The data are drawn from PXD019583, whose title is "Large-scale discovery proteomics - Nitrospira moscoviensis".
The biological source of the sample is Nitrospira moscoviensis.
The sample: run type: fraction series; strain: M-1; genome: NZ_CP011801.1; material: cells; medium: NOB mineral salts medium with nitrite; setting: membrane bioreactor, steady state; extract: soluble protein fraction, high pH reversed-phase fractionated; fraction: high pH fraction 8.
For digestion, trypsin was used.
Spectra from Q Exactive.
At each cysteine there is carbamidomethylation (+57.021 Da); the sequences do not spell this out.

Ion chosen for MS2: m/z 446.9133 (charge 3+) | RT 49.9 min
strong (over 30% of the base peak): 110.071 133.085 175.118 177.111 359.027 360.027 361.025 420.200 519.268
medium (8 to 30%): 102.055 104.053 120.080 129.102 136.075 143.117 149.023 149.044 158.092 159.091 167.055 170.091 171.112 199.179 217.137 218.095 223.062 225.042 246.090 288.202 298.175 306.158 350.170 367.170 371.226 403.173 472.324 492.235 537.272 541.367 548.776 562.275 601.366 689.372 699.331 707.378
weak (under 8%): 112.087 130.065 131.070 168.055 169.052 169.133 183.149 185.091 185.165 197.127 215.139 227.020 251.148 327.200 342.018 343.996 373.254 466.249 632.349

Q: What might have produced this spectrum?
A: TQHLGLGLVNMR (confidence 99%)

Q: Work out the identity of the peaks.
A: y1 = 175.118, y2 = 306.158, y3 = 420.200, y4 = 519.268, y5 = 632.349, y6 = 689.372, b3 = 367.170, b5 = 537.272, b7 = 707.378, y1-NH3 = 158.092, y3-NH3 = 403.173, int(LVN) = 327.200, immonium M = 104.053, immonium H = 110.071, immonium R-NH3 = 112.087